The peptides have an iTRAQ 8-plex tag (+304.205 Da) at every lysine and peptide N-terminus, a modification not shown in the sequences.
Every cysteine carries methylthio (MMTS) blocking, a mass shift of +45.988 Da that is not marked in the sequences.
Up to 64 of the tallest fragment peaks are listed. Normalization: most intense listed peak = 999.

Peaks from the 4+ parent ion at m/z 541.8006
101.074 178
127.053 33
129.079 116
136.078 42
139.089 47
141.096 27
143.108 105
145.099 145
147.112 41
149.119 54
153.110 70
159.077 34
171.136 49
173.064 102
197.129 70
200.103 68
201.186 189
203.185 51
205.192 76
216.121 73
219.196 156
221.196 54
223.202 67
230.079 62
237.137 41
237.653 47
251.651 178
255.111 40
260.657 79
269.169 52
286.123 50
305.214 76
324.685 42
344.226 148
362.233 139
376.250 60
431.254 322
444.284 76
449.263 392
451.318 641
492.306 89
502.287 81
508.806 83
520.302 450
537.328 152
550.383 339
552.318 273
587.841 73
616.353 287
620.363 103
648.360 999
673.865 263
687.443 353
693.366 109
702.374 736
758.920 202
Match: GSAQLGDGASESLHVK, 99%
Precursor mass error: -0.6 ppm | Share of listed intensity explained: 72% | Cleavages seen: 14 of 15 | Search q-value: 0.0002 | Neutral mass: 2163.173 Da
Ions assigned: 451.318 y1 +K | 550.383 y2 +V | 687.443 y3 +H | 344.226 y3^2+ | 444.284 y5^2+ +SL | 508.806 y6^2+ +E | 552.318 y7^2+ +S | 587.841 y8^2+ +A | 616.353 y9^2+ +G | 673.865 y10^2+ +D | 702.374 y11^2+ +G | 758.920 y12^2+ +L | 362.233 b1 +G | 449.263 b2 +S | 520.302 b3 +A | 648.360 b4 +Q | 693.366 y11-H2O^2+ | 431.254 b2-H2O | 502.287 b3-H2O | 492.306 a3 | 620.363 a4 | 159.077 internal-SA | 200.103 internal-AQ | 230.079 internal-GDG | 305.214 cleaved tag

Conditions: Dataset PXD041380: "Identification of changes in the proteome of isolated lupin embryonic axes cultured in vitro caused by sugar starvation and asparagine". The study covers Lupinus albus and Lupinus mutabilis. The sample: material: embryonic axes; time: 96 h in vitro culture; medium: Heller medium. Digestion enzyme: trypsin. Source instrument: Q Exactive.